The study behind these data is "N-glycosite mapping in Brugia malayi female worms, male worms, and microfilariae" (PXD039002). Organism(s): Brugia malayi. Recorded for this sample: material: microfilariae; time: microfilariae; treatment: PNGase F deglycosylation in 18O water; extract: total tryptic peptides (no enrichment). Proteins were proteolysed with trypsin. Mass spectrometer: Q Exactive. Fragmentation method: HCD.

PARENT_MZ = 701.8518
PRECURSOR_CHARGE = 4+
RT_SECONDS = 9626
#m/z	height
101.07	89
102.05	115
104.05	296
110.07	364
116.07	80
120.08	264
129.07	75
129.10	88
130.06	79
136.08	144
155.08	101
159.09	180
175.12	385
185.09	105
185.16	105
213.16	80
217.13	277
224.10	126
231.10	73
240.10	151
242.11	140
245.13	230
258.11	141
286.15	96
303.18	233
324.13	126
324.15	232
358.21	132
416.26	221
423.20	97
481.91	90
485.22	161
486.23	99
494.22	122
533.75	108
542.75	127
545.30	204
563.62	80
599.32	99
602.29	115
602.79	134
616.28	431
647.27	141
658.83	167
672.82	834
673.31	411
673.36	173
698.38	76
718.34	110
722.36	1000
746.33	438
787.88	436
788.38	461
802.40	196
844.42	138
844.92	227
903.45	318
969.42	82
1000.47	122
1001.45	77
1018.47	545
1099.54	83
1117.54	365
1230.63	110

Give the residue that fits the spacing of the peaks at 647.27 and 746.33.
Taking the difference yields 99.06, in agreement with valine (V), residue mass 99.07.

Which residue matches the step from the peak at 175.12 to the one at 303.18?
The gap comes to 128.06. The residue that fits is glutamine (Q), residue mass 128.06.

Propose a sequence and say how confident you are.
- WHGEHVPGSPFLVMIVDTEQELQR	0.99

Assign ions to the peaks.
| m/z | ion |
|---|---|
| 101.07 | imm(Q) |
| 102.05 | imm(E) |
| 104.05 | imm(M) |
| 110.07 | imm(H) |
| 120.08 | imm(F) |
| 155.08 | int(PG) |
| 159.09 | imm(W) |
| 175.12 | y1 |
| 185.09 | int(SP) |
| 185.16 | int(LV-CO) |
| 213.16 | int(LV) |
| 217.13 | int(PF-CO) |
| 224.10 | int(PGS-H2O) |
| 231.10 | int(TE) |
| 240.10 | int(EQ-H2O) |
| 242.11 | int(PGS) |
| 245.13 | int(PF) |
| 258.11 | int(EQ) |
| 286.15 | y2-NH3 |
| 303.18 | y2 |
| 324.13 | int(HGE) |
| 324.15 | b2 |
| 358.21 | int(PFL) |
| 416.26 | y3 |
| 423.20 | int(GEHV) |
| 481.91 | b13^3+ |
| 485.22 | b9-H2O^2+ |
| 486.23 | int(PGSPF) |
| 494.22 | b9^2+ |
| 533.75 | b10-H2O^2+ |
| 542.75 | b10^2+ |
| 545.30 | y4 |
| 599.32 | int(PGSPFL) |
| 616.28 | b11^2+ |
| 647.27 | b5 |
| 672.82 | b12^2+ |
| 673.36 | y5 |
| 718.34 | a6 |
| 722.36 | b13^2+ |
| 746.33 | b6 |
| 787.88 | b14^2+ |
| 788.38 | b14^2+ isotope |
| 802.40 | y6 |
| 844.42 | b15^2+ |
| 844.92 | b15^2+ isotope |
| 903.45 | y7 |
| 969.42 | b9-H2O |
| 1000.47 | y8-H2O |
| 1001.45 | y8-NH3 |
| 1018.47 | y8 |
| 1099.54 | y9-H2O |
| 1117.54 | y9 |
| 1230.63 | y10 |